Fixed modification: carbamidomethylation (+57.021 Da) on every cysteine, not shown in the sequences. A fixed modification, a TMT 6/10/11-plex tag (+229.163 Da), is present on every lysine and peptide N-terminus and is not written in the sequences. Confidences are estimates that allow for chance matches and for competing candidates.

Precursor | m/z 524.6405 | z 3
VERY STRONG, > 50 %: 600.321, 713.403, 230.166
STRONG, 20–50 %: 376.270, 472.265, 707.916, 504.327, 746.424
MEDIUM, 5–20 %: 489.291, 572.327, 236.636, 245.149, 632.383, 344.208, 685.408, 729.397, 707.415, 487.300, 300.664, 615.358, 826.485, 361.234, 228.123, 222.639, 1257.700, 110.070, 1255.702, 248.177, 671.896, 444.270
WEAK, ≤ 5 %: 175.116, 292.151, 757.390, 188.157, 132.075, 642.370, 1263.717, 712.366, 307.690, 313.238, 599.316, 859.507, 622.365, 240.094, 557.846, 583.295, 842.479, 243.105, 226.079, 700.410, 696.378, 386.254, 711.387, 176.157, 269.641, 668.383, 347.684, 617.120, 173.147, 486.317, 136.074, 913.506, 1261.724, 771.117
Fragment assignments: 376.270 y1; 504.327 y2; 632.383 y3; 746.424 y4; 859.507 y5; 344.208 b1; 472.265 b2; 600.321 b3; 713.403 b4; 826.485 b5; 486.317 y2-H2O; 487.300 y2-NH3; 615.358 y3-NH3; 729.397 y4-NH3; 842.479 y5-NH3; 583.295 b3-NH3; 696.378 b4-NH3; 444.270 a2; 572.327 a3; 685.408 a4; 243.105 int(NQ); 230.166 intact tag
Peptide call: NQQLINQQK (confidence 0.99)
Calculated mass: 1570.9197 Da; Error: -12.7 ppm; Intensity explained: 65%; Bonds covered: 8 of 8; Taxon: Mus musculus

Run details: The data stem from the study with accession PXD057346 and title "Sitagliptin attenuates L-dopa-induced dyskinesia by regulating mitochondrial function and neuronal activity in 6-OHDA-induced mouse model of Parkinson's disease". In terms of species, the sample is from Mus musculus. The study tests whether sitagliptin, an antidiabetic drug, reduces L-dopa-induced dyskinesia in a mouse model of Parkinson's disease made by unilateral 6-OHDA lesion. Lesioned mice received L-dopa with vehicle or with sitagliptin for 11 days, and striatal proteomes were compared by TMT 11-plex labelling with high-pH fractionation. Sample details: run type: fraction series; material: striatum; mixed conditions: vehicle + L-dopa and sitagliptin + L-dopa; fraction: fraction 01. The digest was prepared with trypsin. Data were collected with HCD fragmentation on Orbitrap Exploris 240.